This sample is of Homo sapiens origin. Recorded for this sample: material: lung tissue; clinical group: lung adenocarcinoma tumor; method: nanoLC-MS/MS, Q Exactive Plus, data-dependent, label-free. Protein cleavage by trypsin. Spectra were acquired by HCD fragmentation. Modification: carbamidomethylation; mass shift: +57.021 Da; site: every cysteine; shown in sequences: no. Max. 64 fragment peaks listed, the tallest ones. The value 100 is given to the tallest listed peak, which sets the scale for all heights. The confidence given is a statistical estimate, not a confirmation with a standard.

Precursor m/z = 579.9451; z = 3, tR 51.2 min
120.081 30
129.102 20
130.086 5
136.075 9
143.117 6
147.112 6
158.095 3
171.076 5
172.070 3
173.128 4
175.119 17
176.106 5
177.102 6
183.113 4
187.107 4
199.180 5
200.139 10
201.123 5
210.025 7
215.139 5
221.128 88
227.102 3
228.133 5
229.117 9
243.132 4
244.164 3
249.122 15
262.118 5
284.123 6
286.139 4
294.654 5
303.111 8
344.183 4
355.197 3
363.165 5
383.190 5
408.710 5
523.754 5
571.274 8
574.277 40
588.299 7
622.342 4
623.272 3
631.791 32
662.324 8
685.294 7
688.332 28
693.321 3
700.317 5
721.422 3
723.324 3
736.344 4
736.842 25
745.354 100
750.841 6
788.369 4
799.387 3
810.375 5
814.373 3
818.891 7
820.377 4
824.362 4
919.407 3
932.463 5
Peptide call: TFNLN[+0.9840]TTEVEPCRR
Certainty: high, 99%
Mods: deamidation on N5
Formula: C72H116N22O26S
Monoisotopic mass: 1736.8152 Da
Intensity explained: 72%
Protein match: Laminin subunit alpha-3 (LAMA3, Q16787)
Species: Homo sapiens
Neutral mass: 1736.813 Da
Order taken from the database: T7-E8, V9-E10, P11-R13
Peak assignments: [(745.354, "y12++"), (221.128, "a2"), (574.277, "y9++"), (631.791, "y10++"), (120.081, "Imm-F"), (688.332, "y11++"), (736.842, "y12-NH3++"), (175.119, "y1"), (249.122, "b2"), (200.139, "internal NL-CO"), (229.117, "internal LN[+0.9840]"), (571.274, "y4-NH3"), (818.891, "y13++"), (588.299, "y4"), (810.375, "y13-NH3++"), (408.710, "y6++"), (201.123, "internal LN[+0.9840]-CO"), (523.754, "y8++"), (700.317, "y5-NH3"), (294.654, "y4++"), (228.133, "internal NL"), (363.165, "b3"), (262.118, "internal FN"), (286.139, "y4-NH3++"), (736.344, "y12-H2O++"), (227.102, "internal EP"), (623.272, "y10-NH3++"), (799.387, "y6-NH3")]